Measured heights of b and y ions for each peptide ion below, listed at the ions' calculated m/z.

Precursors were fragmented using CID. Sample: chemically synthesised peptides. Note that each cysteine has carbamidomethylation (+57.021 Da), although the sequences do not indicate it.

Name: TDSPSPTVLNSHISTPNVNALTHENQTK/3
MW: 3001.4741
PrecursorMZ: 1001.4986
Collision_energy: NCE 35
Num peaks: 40
488.199 4 b5
490.262 4 y4
578.291 4 y10^2
619.305 4 y5
627.826 2 y11^2
733.373 35 y13^2
756.363 11 y6
769.378 2 b15^2
783.897 13 y14^2
785.368 9 b8
827.413 30 y15^2
857.411 20 y7
874.926 4 b17^2
883.955 11 y16^2
898.452 7 b9
924.460 24 b18^2
952.485 11 y17^2
970.495 13 y8
981.482 4 b19^2
1041.532 9 y9
1053.022 30 y19^2
1073.542 4 b21^2
1099.527 2 b11
1109.564 54 y20^2
1124.066 4 b22^2
1155.575 15 y10
1159.098 13 y21^2
1209.622 9 y22^2
1236.585 4 b12
1254.644 4 y11
1257.117 7 b24^2
1258.149 100 y23^2
1301.665 20 y24^2
1349.670 33 b13
1378.168 4 b26^2
1393.707 15 y26^2
1436.702 4 b14
1465.739 11 y13
1537.749 7 b15
1653.819 4 y15

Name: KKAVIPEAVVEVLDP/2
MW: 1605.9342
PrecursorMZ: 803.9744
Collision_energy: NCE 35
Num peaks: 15
427.303 1 b4
540.387 11 b5
582.853 2 b11^2
632.387 4 b12^2
671.361 1 y6
688.929 17 b13^2
746.443 100 b14^2
766.482 2 b7
770.429 1 y7
837.519 3 b8
936.588 2 b9
1035.656 2 b10
1067.562 6 y10
1164.699 2 b11
1263.767 2 b12

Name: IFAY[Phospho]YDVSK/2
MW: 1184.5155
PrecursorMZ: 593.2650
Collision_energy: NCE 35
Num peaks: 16
234.145 2 y2
261.160 23 b2
332.197 8 b3
333.213 4 y3
427.670 2 y6^2
448.240 1 y4
463.189 8 y7^2
536.723 20 y8^2
575.227 15 b4
738.290 2 b5
853.317 2 b6
854.333 25 y6
925.370 100 y7
952.385 2 b7
1039.417 2 b8
1072.439 6 y8

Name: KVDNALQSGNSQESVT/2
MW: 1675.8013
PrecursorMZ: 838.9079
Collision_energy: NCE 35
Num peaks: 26
343.198 3 b3
435.209 2 y4
457.241 3 b4
528.278 8 b5
563.267 2 y5
641.362 34 b6
650.299 5 y6
686.329 7 b13^2
729.845 19 b14^2
764.342 2 y7
769.420 48 b7
779.379 100 b15^2
821.364 16 y8
856.452 13 b8
908.396 29 y9
913.474 5 b9
1027.517 14 b10
1036.454 24 y10
1114.549 6 b11
1149.538 8 y11
1220.575 3 y12
1242.607 10 b12
1334.618 2 y13
1371.650 11 b13
1449.645 2 y14
1458.682 3 b14

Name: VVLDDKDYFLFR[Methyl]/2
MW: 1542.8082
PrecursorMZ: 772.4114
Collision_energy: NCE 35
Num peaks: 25
312.228 2 b3
336.203 4 y2
427.255 4 b4
449.287 8 y3
474.737 1 b8^2
501.774 5 y7^2
542.282 7 b5
559.287 15 y8^2
596.355 10 y4
616.801 14 y9^2
670.377 4 b6
673.343 100 y10^2
678.348 1 b11^2
722.877 23 y11^2
759.419 28 y5
785.404 8 b7
874.446 36 y6
948.467 5 b8
1002.541 23 y7
1095.536 2 b9
1117.568 20 y8
1208.620 3 b10
1232.595 18 y9
1345.679 16 y10
1355.688 4 b11

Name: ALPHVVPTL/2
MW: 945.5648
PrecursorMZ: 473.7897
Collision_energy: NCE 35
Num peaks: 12
185.128 5 b2
233.150 4 y2
330.202 85 y3
357.719 3 b7^2
381.729 5 y7^2
408.242 12 b8^2
429.271 4 y4
518.309 4 b5
617.377 100 b6
714.430 3 b7
762.451 15 y7
815.477 16 b8

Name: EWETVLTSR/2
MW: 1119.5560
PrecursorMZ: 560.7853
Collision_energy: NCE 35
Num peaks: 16
175.119 2 y1
262.151 17 y2
288.179 3 y5^2
316.129 3 b2
363.199 39 y3
403.224 2 y7^2
445.172 3 b3
476.283 100 y4
496.264 4 y8^2
546.219 5 b4
575.351 13 y5
645.288 6 b5
676.399 15 y6
758.372 4 b6
805.441 10 y7
859.420 4 b7